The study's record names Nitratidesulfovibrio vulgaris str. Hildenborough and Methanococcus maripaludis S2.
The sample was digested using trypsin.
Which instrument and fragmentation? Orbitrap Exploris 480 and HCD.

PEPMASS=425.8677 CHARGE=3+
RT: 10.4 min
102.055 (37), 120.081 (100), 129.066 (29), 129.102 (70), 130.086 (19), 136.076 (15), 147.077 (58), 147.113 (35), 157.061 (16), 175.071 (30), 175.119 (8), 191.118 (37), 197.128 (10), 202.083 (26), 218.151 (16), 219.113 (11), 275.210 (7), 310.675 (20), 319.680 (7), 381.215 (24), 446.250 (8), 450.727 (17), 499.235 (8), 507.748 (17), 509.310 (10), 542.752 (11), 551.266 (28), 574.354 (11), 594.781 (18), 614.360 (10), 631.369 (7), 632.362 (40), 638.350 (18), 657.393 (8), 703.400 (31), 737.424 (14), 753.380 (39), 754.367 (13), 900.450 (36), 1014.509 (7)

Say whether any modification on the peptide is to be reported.
No.

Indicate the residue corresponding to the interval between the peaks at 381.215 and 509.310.
The distance between the peaks is 128.095, which fits the residue mass of lysine (K), 128.095.

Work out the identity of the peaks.
imm(E) 102.055, imm(F) 120.081, y1-H2O 129.102, y1-NH3 130.086, imm(Y) 136.076, a2 147.077, y1 147.113, b2-H2O 157.061, b2 175.071, int(SN) 202.083, y2 218.151, y5-H2O 2+ 310.675, y5 2+ 319.680, y3 381.215, y7 2+ 450.727, y8-NH3 2+ 499.235, y8 2+ 507.748, y4 509.310, y9-NH3 2+ 542.752, y9 2+ 551.266, y10 2+ 594.781, y5 638.350, y6 753.380, y7 900.450

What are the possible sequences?
SSSNFDEKYAK (secure)

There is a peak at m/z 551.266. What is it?
m/z 551.266: y9 2+, the last 9 residues (SNFDEKYAK), charge 2+.

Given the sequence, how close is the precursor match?
Using the theoretical m/z of 425.8666, one obtains an error of +2.6 ppm.

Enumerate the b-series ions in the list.
b2.

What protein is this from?
ATP/GTP-binding site motif A (P-loop) (MMP0755, Q6LZ74, Methanococcus maripaludis), residues 263 to 273.